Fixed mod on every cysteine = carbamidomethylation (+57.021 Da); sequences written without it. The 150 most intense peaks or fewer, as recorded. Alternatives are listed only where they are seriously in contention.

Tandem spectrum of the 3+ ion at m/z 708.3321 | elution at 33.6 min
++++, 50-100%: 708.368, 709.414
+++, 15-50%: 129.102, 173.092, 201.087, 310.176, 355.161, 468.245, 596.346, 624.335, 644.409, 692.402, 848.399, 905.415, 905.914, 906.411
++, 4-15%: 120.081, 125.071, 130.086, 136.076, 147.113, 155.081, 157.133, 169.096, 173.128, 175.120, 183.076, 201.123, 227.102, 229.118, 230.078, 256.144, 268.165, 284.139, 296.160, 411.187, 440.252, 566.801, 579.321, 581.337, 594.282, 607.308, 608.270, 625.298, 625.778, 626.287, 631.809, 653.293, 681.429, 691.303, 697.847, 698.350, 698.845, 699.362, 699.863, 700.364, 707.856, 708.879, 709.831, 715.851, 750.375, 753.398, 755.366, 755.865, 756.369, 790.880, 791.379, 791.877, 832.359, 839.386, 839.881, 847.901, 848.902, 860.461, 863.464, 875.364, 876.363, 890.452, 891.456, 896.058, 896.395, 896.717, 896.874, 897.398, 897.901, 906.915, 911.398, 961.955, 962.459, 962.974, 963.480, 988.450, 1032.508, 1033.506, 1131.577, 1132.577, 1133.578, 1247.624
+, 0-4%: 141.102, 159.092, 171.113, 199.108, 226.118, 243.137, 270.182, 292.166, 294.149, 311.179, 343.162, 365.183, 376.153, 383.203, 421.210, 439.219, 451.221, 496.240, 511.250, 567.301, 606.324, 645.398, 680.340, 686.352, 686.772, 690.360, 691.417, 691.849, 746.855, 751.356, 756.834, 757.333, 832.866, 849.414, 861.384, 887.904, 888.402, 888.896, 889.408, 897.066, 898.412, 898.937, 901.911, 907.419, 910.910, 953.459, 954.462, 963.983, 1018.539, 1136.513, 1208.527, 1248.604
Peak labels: 905.42 y14++, 905.91 y14++ isotope, 129.10 y1-H2O, 173.09 a2, 201.09 b2, 310.18 y2, 906.41 y14++ 2nd isotope, 848.40 y13++ isotope, 183.08 b2-H2O, 847.90 y13++, 890.45 y6, 790.88 y12++, 791.38 y12++ isotope, 625.30 y4, 697.85 y10++, 147.11 y1, 839.39 y13-NH3++, 961.96 y15++, 755.87 y11++ isotope, 698.35 y10++ isotope, 755.37 y11++, 962.46 y15++ isotope, 753.40 y5, 848.90 y13++ 2nd isotope, 136.08 imm. Y, 906.92 y14++ 3rd isotope, 839.88 y13-NH3++ isotope, 120.08 imm. F, 566.80 y8++, 891.46 y6 isotope, 130.09 y1-NH3, 411.19 b4-H2O, 756.37 y11++ 2nd isotope, 296.16 b3-H2O, 791.88 y12++ 2nd isotope, 1247.62 y9, 608.27 y4-NH3, 439.22 y3, 421.21 y3-H2O, 1018.54 y7, 567.30 y8++ isotope, 343.16 IDN internal, 292.17 y2-H2O, 159.09 imm. W, 311.18 y2 isotope
Candidate sequences:
1. EAIDNADFDNKHKWEYK (confidence 99%)
Calculated mass: 2121.9756 Da; Mass error: -0.5 ppm; Explained intensity: 34%; Protein match: Sushi domain-containing protein (A0A8C4NNZ1); Position in protein: 504-520; Species: Dicentrarchus labrax; Precursor neutral mass: 2121.974 Da; Order not shown by the fragments: E1-A2

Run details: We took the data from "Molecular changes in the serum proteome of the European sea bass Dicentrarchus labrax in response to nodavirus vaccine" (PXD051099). The sample comes from Dicentrarchus labrax. Conditions of this sample: material: blood serum. The digestion used trypsin. The instrument used was Orbitrap Exploris 480.